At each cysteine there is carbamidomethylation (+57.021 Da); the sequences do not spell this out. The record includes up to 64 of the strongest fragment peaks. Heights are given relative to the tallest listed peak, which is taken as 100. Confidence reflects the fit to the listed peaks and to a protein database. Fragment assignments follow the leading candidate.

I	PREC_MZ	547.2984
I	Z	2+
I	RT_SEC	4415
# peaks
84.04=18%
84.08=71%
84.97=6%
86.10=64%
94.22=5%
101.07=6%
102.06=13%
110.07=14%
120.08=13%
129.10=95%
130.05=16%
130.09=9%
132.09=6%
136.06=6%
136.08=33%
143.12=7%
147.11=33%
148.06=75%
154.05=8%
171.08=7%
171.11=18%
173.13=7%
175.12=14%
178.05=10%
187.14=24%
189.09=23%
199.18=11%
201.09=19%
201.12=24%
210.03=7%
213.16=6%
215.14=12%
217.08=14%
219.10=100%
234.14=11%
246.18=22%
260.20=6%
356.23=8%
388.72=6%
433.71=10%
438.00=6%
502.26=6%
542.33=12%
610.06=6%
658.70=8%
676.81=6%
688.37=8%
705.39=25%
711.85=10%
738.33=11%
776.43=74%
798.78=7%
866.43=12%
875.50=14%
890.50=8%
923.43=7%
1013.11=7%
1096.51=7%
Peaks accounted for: [(148.06, "y1 +E"), (219.10, "y2 +A"), (356.23, "b3 +KQV"), (542.33, "b5 +SV"), (705.39, "b6 +Y"), (776.43, "b7 +A"), (388.72, "b7^2+"), (875.50, "b8 +V"), (130.05, "y1-18"), (201.09, "y2-18"), (688.37, "b6-17"), (84.04, "E-18 immonium"), (84.08, "K-17 immonium"), (101.07, "Q immonium"), (102.06, "E immonium"), (136.08, "Y immonium")]
Plausible peptides:
  KQVSVYAVAE: 0.99
Calculated monoisotopic mass: 1092.5815 Da; Precursor error: +0.7 ppm; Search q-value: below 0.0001; Source protein: Large ribosomal subunit protein bL27 (rpmA, Q931Q3); Position in protein: 85-94; Protein's organism: Staphylococcus aureus

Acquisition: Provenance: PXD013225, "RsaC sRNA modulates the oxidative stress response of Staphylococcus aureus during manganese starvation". Species: Staphylococcus aureus. Cytoplasmic protein extracts from cells grown 6 h, trypsin digestion, label-free spectral count nanoLC-MS/MS (TripleTOF 5600 or Q Exactive), in triplicate. Recorded for this sample: material: cytoplasmic proteins; method: label-free nanoLC-MS/MS. Protein digestion was performed with trypsin.